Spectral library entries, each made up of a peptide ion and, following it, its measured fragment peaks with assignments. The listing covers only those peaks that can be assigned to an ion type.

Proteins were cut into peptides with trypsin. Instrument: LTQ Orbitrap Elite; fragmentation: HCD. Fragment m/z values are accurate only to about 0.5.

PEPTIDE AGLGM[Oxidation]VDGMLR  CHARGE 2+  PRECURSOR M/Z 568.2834
(129.2; 118) "b(2)",
(175.1; 143) "y(1)",
(242.2; 122) "b(3)",
(271.2; 98) "a(4) or y(2)-NH3",
(288.2; 98) "y(2)",
(299.2; 144) "b(4)",
(419.4; 234) "y(3) or y(7) 2+",
(446.3; 122) "b(5)",
(476.3; 375) "y(4)",
(504.5; 340) "y(9) 2+",
(532.8; 173) "y(10) 2+",
(559.5; 316) "precursor-H2O 2+",
(591.3; 563) "y(5)",
(592.3; 164) "y(5) 13C",
(690.4; 666) "y(6)",
(691.4; 162) "y(6) 13C",
(830.5; 397) "b(9)-H2O",
(831.4; 158) "b(9)-H2O 13C",
(837.5; 283) "y(7)",
(838.4; 101) "y(7) 13C",
(894.5; 999) "y(8)",
(895.5; 359) "y(8) 13C"
ID confidence: 98%

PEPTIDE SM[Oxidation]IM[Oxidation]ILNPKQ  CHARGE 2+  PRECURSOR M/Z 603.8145
(129.1; 206) "y(1)-H2O",
(147.1; 300) "y(1)",
(235.1; 850) "b(2)",
(275.2; 213) "y(2)",
(348.1; 348) "b(3)",
(372.2; 999) "y(3)",
(373.2; 120) "y(3) 13C",
(486.4; 529) "y(4)",
(487.3; 200) "y(4) 13C",
(495.2; 378) "b(4)",
(580.3; 150) "a(5)",
(594.6; 138) "precursor-H2O 2+",
(599.5; 284) "y(5)",
(608.3; 271) "b(5)",
(712.5; 301) "y(6)",
(721.4; 152) "b(6)",
(859.5; 456) "y(7)",
(860.7; 158) "y(7) 13C",
(972.6; 472) "y(8)",
(973.6; 213) "y(8) 13C"
ID confidence: 99%